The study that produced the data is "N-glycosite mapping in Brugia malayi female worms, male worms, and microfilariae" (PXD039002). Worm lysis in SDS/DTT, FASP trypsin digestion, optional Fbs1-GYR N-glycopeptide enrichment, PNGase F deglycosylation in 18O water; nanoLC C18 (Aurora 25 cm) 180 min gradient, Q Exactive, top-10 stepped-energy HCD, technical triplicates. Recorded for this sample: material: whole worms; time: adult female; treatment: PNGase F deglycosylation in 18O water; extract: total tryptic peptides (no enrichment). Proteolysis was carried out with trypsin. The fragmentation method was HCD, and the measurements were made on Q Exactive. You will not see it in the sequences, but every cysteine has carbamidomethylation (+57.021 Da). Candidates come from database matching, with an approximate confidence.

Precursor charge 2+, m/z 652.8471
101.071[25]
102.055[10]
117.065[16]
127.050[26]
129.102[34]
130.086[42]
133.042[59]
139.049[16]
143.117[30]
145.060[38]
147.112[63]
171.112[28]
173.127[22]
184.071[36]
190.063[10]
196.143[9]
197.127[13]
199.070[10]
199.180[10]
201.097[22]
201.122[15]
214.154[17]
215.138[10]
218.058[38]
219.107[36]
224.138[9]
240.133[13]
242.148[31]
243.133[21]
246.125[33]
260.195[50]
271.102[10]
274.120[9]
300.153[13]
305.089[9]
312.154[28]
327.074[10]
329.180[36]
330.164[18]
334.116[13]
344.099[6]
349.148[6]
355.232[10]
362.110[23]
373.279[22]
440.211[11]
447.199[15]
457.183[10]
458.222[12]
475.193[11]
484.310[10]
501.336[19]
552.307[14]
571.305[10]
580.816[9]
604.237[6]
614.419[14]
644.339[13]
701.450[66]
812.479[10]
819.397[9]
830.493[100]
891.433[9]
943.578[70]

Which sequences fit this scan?
GSGCLESIQIIK (very strong)

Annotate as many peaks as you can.
830.49 y7, 943.58 y8, 701.45 y6, 147.11 y1, 133.04 imm. C(cam), 260.20 y2, 130.09 y1-NH3, 145.06 b2, 218.06 int GC, 184.07 b3-H2O, 329.18 int SIQ, 129.10 y1-H2O, 246.13 int CL-CO, 242.15 int IQ, 312.15 int LES-H2O, 127.05 b2-H2O, 101.07 imm. Q, 362.11 b4, 173.13 int SI-CO, 373.28 y3, 243.13 int LE, 501.34 y4, 330.16 int LES, 214.15 int IQ-CO, 117.07 a2, 447.20 a5, 201.12 int SI, 614.42 y5, 552.31 y9²⁺, 334.12 a4, 458.22 int ESIQ, 475.19 b5, 355.23 int IQI, 457.18 b5-H2O, 190.06 int GC-CO, 215.14 int LE-CO, 812.48 y7-H2O, 484.31 y4-NH3, 102.06 imm. E, 305.09 int SGC, 274.12 int CL, 580.82 y10²⁺, 344.10 b4-H2O, 604.24 b6

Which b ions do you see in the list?
b2, b4, b5 and b6.

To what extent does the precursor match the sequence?
The calculated m/z equals 652.8476; accordingly, the error equals -0.7 ppm.